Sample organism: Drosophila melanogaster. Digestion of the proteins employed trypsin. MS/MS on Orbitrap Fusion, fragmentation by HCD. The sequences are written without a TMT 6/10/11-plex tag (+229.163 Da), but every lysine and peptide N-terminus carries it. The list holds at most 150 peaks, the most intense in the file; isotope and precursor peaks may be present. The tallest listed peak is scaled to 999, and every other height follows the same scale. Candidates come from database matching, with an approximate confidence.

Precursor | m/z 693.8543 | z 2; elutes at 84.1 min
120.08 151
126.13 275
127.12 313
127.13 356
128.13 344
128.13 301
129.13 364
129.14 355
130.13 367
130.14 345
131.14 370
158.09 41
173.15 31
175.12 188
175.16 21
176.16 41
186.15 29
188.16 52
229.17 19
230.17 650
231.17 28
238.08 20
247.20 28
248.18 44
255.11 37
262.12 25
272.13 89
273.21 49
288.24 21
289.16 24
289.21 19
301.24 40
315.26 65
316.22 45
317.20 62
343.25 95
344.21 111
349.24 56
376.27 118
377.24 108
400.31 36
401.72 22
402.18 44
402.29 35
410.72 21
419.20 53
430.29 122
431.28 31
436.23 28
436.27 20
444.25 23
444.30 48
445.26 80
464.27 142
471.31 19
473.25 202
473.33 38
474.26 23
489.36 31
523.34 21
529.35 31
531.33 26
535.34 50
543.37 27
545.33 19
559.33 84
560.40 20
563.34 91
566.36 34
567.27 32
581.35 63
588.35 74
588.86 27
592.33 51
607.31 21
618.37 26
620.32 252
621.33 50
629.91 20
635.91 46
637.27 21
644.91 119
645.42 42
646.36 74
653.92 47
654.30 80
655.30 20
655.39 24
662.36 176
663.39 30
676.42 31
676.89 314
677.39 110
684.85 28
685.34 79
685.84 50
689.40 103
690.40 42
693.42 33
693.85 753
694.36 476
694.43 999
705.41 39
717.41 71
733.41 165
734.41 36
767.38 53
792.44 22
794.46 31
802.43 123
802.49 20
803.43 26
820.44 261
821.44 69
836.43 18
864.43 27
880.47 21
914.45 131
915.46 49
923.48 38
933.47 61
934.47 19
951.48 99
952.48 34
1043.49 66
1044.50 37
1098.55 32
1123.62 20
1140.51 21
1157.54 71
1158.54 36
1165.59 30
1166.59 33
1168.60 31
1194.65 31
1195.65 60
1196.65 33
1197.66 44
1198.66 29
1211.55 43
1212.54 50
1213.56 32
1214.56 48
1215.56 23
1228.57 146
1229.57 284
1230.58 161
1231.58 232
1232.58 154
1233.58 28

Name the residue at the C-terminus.
R (arginine).

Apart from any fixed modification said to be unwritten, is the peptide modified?
No, none.

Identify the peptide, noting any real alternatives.
NEFISMFNR, 99%

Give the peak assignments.
120.08,imm. F
126.13,reporter ion
127.12,reporter ion
127.13,reporter ion
128.13,reporter ion
128.13,reporter ion
129.13,reporter ion
129.14,reporter ion
130.13,reporter ion
130.14,reporter ion
131.14,reporter ion
158.09,y1-NH3
175.12,y1
230.17,tag ion
231.17,tag ion M+1
272.13,y2-NH3
289.16,y2
316.22,a1
344.21,b1
419.20,y3-NH3
436.23,y3
445.26,a2
473.25,b2
474.26,b2 M+1
567.27,y4
592.33,a3
620.32,b3
621.33,b3 M+1
637.27,y5-NH3
654.30,y5
655.30,y5 M+1
684.85,precursor-H2O++
685.34,precursor-NH3++
685.84,precursor-NH3++ M+1
693.85,precursor++
694.36,precursor++ M+1
705.41,a4
733.41,b4
734.41,b4 M+1
767.38,y6
792.44,a5
802.43,b5-H2O
803.43,b5-H2O M+1
820.44,b5
821.44,b5 M+1
914.45,y7
915.46,y7 M+1
923.48,a6
933.47,b6-H2O
934.47,b6-H2O M+1
951.48,b6
952.48,b6 M+1
1043.49,y8
1044.50,y8 M+1
1098.55,b7

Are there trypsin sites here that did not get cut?
Count: 0.

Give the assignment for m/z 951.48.
Ion b6 is the peak at m/z 951.48: the first 6 residues (NEFISM), charge 1+.

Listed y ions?
y1, y2, y3, y4, y5, y6, y7 and y8.